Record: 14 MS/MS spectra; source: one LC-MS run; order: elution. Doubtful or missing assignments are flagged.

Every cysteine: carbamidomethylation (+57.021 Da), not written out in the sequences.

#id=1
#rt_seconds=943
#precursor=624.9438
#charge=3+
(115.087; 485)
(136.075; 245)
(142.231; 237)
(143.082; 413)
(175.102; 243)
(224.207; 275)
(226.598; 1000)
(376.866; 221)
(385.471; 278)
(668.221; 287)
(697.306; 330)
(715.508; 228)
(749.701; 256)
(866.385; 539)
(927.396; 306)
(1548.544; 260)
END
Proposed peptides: {"AASSYSHEINEHENER": "tentative"}
Assignments: 927.40 = y7, 697.31 = y11(2+), 143.08 = b2, 115.09 = a2, 136.08 = immonium Y

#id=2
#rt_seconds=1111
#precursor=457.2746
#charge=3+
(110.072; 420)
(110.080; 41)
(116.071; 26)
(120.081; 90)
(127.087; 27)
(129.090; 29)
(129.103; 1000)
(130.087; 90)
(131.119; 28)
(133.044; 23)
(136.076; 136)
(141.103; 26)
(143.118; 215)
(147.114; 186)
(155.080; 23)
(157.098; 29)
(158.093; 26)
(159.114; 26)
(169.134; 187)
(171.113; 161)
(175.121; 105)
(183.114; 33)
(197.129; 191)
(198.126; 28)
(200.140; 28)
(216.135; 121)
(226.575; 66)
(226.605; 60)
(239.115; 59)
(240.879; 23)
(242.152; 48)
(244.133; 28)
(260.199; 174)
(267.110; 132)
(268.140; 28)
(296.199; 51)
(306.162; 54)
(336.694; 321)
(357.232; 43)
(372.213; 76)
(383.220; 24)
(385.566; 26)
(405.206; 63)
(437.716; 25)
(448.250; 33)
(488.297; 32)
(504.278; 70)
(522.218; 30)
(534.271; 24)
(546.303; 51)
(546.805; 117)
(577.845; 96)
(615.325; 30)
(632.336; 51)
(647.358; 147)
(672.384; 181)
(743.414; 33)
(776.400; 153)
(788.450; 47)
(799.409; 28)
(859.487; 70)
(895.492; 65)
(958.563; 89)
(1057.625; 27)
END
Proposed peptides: {"SKPVVAAVDKDIK": "firm"}
Molecular formula: C61H108N16O19
Calculated monoisotopic mass: 1368.7977 Da
Stretches of unproven order: S1-K2, A7-D11
Assignments: 147.11 = y1, 260.20 = y2, 788.45 = y7, 859.49 = y8, 958.56 = y9, 1057.63 = y10, 577.85 = y11(2+), 385.57 = y11(3+), 216.14 = b2, 157.10 = b3(2+), 129.10 = y1-H2O, 130.09 = y1-NH3, 198.13 = b2-H2O, 546.81 = b11-H2O(2+)

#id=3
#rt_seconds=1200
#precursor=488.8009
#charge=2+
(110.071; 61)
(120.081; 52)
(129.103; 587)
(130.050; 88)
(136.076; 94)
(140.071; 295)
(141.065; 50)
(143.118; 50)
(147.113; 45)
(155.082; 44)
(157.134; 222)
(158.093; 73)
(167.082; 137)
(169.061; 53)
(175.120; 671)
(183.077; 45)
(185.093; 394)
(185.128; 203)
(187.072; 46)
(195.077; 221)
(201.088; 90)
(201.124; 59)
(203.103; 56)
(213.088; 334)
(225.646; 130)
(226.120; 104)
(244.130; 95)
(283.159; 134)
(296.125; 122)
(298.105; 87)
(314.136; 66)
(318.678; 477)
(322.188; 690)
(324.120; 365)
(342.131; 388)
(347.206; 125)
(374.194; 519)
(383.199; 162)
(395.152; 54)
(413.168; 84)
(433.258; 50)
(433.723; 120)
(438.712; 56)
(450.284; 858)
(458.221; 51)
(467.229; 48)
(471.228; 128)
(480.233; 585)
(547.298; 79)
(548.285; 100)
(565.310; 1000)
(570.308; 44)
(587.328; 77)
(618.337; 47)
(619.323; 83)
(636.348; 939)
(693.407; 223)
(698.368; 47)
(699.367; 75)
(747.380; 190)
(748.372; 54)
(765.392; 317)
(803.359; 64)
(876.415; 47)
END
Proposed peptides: none found

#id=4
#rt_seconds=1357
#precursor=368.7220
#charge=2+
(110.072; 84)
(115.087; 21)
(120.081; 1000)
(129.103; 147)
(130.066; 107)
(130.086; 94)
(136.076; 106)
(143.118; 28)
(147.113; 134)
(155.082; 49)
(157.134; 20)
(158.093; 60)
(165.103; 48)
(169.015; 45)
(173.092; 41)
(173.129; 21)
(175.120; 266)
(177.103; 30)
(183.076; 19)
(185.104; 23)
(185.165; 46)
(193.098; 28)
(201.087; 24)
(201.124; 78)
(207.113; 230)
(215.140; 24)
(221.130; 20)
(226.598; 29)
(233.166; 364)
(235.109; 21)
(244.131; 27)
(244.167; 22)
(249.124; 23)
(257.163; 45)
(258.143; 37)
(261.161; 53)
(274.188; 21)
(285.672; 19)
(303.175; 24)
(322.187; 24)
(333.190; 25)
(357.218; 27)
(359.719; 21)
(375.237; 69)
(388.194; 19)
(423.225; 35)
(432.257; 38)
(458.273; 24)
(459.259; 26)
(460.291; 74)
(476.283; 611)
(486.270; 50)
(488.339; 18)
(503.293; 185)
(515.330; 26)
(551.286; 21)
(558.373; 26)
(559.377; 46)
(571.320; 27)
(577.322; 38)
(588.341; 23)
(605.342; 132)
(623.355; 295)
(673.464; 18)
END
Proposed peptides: unassigned

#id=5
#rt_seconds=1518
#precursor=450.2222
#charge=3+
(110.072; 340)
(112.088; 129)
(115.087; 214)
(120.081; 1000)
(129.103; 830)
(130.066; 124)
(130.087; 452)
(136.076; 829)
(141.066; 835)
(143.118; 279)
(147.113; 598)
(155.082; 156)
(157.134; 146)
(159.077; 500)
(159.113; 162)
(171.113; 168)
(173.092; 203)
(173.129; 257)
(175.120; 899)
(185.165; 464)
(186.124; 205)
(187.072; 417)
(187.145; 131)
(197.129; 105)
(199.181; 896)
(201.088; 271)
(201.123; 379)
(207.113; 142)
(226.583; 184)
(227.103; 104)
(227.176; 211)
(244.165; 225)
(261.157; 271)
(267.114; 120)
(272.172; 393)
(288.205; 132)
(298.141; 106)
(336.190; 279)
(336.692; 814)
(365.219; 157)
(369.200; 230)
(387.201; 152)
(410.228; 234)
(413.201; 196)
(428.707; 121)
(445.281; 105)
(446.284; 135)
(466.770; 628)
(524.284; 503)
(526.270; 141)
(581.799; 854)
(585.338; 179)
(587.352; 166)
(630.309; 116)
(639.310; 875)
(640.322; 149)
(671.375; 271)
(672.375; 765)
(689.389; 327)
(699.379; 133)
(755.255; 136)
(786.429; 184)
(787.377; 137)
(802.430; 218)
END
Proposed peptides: {"ADDDIYLRPDR": "firm"}
Molecular formula: C57H89N17O21
Calculated monoisotopic mass: 1347.6419 Da
Stretches of unproven order: Y6-R8, P9-D10
Assignments: 175.12 = y1, 387.20 = y3, 410.23 = y6(2+), 466.77 = y7(2+), 524.28 = y8(2+), 581.80 = y9(2+), 639.31 = y10(2+), 187.07 = b2, 526.27 = y4-NH3, 802.43 = y6-NH3, 630.31 = y10-H2O(2+), 159.08 = a2, 112.09 = immonium R-NH3, 136.08 = immonium Y

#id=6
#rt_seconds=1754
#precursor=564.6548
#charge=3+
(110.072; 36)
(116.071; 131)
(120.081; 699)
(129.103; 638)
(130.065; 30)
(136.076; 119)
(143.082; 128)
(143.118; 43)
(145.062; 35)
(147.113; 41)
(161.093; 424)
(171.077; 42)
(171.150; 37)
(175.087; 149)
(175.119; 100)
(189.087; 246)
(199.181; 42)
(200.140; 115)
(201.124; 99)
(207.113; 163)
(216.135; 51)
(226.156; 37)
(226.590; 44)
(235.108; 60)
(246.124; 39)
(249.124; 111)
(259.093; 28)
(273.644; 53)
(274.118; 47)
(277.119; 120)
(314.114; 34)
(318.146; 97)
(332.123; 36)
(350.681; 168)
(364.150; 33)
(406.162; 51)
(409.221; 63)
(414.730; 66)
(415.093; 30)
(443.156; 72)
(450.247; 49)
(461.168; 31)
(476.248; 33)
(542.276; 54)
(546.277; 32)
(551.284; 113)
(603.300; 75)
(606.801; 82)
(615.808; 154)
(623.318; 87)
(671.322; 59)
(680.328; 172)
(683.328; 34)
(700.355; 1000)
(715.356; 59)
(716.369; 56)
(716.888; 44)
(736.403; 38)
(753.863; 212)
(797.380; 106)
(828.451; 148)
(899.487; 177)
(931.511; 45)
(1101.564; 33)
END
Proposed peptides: {"SKPKPLAAYLFTNNK": "fair"}
Assignments: 147.11 = y1, 476.25 = y4, 623.32 = y5, 736.40 = y6, 216.14 = b2, 129.10 = y1-H2O, 120.08 = immonium F, 136.08 = immonium Y

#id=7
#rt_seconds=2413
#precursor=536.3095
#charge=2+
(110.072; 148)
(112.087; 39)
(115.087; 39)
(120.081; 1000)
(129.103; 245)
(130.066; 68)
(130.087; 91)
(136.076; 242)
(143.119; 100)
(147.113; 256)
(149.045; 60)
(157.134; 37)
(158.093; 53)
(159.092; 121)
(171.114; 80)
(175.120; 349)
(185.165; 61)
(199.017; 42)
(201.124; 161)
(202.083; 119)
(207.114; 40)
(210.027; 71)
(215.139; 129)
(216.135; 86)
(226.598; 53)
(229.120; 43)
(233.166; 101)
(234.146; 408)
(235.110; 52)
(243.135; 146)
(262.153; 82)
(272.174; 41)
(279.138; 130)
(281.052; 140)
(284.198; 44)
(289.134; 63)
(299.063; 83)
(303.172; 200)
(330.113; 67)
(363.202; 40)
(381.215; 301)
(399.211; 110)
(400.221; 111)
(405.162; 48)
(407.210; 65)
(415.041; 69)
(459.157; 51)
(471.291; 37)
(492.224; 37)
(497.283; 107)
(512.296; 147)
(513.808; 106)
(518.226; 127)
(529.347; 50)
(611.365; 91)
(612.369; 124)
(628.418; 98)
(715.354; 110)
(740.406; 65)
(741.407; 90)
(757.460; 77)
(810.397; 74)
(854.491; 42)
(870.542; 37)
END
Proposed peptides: {"SNLEVLLQR": "good"}
Molecular formula: C46H82N14O15
Calculated monoisotopic mass: 1070.6084 Da
Stretches of unproven order: S1-N2, L6-Q8
Assignments: 175.12 = y1, 529.35 = y4, 628.42 = y5, 757.46 = y6, 870.54 = y7, 202.08 = b2, 158.09 = y1-NH3, 112.09 = immonium R-NH3

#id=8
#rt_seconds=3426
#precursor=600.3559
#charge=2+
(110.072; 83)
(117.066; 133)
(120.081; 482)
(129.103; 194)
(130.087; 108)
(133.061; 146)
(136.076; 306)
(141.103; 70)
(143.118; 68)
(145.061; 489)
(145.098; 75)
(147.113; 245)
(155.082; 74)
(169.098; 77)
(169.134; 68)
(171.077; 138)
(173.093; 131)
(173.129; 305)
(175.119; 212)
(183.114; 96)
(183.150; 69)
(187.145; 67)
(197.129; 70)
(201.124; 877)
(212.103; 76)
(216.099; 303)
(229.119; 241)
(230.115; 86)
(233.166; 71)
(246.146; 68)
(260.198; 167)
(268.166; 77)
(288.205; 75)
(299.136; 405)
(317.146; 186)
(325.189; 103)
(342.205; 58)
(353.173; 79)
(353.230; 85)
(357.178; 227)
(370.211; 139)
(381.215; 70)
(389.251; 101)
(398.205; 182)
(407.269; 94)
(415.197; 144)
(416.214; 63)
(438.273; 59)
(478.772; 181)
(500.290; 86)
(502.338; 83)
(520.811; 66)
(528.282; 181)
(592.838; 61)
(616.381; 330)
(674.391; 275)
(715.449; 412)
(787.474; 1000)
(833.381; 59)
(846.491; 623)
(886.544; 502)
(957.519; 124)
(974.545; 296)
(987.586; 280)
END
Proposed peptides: unidentified

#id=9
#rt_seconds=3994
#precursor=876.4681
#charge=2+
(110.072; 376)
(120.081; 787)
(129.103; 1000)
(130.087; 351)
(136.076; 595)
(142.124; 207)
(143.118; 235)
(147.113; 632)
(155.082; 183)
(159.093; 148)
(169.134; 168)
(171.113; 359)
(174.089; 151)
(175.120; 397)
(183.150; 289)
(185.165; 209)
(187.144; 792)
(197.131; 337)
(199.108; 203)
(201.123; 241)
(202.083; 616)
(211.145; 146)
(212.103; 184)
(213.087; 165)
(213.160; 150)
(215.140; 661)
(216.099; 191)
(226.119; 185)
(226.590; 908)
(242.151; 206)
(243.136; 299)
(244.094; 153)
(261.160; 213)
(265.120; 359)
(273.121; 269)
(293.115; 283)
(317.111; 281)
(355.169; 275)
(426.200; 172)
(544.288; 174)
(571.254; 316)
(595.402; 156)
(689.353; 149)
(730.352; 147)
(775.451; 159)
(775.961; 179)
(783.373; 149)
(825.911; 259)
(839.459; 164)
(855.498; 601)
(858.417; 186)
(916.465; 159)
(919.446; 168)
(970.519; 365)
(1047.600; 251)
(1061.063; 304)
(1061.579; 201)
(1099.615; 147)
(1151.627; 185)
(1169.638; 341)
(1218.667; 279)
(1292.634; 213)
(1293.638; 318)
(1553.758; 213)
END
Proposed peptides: no peptide assigned

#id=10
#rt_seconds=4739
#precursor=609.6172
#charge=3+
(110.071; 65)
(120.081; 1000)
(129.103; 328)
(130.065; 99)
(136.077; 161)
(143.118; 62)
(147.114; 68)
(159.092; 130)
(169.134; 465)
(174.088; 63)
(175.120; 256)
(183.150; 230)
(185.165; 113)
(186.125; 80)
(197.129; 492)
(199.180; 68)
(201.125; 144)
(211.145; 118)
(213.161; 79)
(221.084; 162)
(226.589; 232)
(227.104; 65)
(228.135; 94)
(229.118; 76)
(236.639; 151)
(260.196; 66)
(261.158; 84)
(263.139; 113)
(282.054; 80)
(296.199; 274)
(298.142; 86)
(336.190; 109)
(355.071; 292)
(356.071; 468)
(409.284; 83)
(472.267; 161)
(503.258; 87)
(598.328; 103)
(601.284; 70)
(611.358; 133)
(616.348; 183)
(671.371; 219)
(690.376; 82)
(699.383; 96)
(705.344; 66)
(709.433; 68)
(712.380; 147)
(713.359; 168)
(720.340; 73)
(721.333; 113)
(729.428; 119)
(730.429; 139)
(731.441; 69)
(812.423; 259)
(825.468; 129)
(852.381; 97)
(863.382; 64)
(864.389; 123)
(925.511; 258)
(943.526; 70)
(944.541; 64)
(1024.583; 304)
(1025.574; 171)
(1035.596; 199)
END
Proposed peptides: unidentified

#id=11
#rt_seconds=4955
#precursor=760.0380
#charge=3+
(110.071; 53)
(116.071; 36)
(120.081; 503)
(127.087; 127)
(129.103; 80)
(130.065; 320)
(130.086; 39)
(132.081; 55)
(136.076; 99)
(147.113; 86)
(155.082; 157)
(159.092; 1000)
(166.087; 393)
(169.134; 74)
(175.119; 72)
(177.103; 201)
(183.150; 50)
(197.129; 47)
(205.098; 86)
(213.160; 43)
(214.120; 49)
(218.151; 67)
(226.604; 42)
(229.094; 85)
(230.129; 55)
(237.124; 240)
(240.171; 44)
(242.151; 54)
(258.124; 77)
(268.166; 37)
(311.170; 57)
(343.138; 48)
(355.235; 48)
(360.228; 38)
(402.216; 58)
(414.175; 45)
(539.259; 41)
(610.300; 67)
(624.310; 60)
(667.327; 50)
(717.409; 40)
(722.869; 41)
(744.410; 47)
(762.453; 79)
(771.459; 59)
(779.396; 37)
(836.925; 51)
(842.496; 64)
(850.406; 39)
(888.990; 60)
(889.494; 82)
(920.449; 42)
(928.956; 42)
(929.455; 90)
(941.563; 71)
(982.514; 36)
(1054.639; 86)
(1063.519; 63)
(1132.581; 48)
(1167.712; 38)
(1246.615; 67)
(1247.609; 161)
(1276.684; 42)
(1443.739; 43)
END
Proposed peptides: no reliable match

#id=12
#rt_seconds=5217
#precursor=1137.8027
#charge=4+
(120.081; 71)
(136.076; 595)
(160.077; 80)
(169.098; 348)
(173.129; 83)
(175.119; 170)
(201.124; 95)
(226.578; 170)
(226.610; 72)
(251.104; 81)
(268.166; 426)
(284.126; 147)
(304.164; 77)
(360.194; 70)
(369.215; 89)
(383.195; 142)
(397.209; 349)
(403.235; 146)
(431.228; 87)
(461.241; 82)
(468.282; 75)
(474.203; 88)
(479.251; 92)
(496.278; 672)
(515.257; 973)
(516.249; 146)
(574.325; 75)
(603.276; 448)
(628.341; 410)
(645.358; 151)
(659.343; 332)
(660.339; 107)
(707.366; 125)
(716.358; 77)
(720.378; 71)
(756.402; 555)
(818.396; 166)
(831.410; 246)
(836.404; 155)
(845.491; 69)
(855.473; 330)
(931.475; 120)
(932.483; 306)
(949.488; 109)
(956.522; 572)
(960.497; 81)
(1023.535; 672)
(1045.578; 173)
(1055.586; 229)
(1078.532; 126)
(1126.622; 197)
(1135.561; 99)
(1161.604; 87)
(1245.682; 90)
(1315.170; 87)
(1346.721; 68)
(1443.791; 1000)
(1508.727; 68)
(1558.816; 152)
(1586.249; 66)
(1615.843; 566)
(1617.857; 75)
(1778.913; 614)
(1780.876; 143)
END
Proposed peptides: no peptide assigned

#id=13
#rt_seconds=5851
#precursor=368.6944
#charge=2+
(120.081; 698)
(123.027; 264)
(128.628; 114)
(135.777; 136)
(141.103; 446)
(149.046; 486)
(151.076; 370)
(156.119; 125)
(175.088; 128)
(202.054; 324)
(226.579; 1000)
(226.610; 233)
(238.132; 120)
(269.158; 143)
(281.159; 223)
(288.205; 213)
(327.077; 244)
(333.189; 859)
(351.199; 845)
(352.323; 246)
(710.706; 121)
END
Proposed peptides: none found

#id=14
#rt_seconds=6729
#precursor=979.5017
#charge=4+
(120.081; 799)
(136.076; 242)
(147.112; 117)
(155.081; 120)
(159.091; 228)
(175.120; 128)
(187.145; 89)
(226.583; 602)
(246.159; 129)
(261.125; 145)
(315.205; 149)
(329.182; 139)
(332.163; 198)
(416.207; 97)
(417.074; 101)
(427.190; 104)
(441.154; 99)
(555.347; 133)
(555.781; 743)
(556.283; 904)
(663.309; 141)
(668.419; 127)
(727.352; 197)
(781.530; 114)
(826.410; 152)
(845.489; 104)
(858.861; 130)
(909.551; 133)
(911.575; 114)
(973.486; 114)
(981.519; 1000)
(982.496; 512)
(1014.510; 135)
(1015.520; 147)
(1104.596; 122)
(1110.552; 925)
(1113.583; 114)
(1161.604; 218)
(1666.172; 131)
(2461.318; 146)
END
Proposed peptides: no reliable match

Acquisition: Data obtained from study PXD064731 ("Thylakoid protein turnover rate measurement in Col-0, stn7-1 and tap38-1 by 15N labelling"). The sample originates from Arabidopsis thaliana. The study asks how state transitions affect thylakoid protein turnover in Arabidopsis. In vivo 15N labelling was used to measure turnover rates in wild type Col-0 and in stn7-1 and tap38-1 knockout mutants, which are locked in State I and State II respectively. Only two wild-type runs, at labelling time points T0 and T1, are present here. Thylakoid proteins reduced (TCEP), alkylated (iodoacetamide), trypsin in-solution digest, C18 desalting; nano-LC (Ultimate 3000, PepMap C18) on Orbitrap Exploris 240 with a long acetonitrile gradient; 15N metabolic labelling for turnover. Recorded for this sample: strain: Col-0; genotype: wild type; treatment: 15N metabolic labelling. enzyme=trypsin. MS/MS on Orbitrap Exploris 240, fragmentation by HCD.